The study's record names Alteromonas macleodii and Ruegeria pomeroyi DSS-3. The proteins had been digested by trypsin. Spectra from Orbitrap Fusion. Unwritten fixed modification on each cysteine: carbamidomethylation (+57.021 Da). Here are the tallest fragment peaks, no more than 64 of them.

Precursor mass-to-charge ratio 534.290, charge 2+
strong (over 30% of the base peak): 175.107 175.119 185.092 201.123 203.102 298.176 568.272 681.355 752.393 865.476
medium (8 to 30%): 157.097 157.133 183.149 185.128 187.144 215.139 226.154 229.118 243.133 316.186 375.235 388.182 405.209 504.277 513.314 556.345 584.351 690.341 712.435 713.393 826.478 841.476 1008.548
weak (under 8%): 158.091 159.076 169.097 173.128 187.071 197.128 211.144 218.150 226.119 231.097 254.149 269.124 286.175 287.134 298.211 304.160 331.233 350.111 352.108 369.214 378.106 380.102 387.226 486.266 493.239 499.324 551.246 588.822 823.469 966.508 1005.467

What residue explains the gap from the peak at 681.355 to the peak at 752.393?
The peaks are 71.038 apart, matching alanine (A) with residue mass 71.037.

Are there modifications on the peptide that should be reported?
No, there is none to report.

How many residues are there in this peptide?
9 residues.

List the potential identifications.
TTLALYTER - 99%

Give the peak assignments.
* 175.119 = y1 +R
* 304.160 = y2 +E
* 405.209 = y3 +T
* 568.272 = y4 +Y
* 681.355 = y5 +L
* 752.393 = y6 +A
* 865.476 = y7 +L
* 203.102 = b2 +TT
* 316.186 = b3 +L
* 387.226 = b4 +A
* 158.091 = y1-NH3
* 287.134 = y2-NH3
* 388.182 = y3-NH3
* 551.246 = y4-NH3
* 185.092 = b2-H2O
* 298.176 = b3-H2O
* 369.214 = b4-H2O
* 175.107 = a2
* 157.133 = internal LA-CO
* 185.128 = internal LA
* 187.144 = internal TL-CO
* 197.128 = internal TL-H2O
* 215.139 = internal TL
* 231.097 = internal TE
* 286.175 = internal TLA
* 298.211 = internal LAL